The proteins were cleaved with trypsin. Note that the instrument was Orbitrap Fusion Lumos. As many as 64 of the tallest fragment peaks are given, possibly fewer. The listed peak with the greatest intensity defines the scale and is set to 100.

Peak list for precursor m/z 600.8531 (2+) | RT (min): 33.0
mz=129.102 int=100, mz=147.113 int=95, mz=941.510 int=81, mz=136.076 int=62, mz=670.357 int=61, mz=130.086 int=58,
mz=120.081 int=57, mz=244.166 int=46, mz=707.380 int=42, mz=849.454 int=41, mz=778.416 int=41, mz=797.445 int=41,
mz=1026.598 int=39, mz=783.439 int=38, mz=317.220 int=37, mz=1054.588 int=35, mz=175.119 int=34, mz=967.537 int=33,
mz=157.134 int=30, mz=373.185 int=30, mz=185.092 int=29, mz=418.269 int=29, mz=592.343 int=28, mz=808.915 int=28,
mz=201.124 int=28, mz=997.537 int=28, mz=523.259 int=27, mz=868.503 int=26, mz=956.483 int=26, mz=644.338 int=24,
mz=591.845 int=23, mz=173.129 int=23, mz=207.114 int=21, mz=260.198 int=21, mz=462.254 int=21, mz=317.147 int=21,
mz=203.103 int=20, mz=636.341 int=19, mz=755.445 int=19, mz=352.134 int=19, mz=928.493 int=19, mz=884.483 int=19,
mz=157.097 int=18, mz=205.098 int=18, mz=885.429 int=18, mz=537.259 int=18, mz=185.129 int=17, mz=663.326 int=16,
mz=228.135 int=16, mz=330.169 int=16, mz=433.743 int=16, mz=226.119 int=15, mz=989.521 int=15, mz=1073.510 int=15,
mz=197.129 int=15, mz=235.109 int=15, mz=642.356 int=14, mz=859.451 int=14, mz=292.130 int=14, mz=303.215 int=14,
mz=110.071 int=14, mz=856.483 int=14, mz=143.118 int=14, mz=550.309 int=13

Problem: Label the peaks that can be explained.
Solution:
y1 +K 147.113
y2 +L 260.198
y3 +G 317.220
y4 +T 418.269
b3 +RTD 373.185
b6 +SPL 670.357
b7 +L 783.439
b8 +T 884.483
b9 +G 941.510
b10 +L 1054.588
y1-H2O 129.102
y1-NH3 130.086
y10-H2O 1026.598
b8-H2O^2 433.743
b9-H2O^2 462.254
a6 642.356
a7 755.445
prec-H2O^2 591.845
prec-NH3^2 592.343

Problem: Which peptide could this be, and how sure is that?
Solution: RTDSPLLTGLK (99%)

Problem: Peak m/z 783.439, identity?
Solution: m/z 783.439 corresponds to b7, i.e. the first 7 residues (RTDSPLL), charge 1+.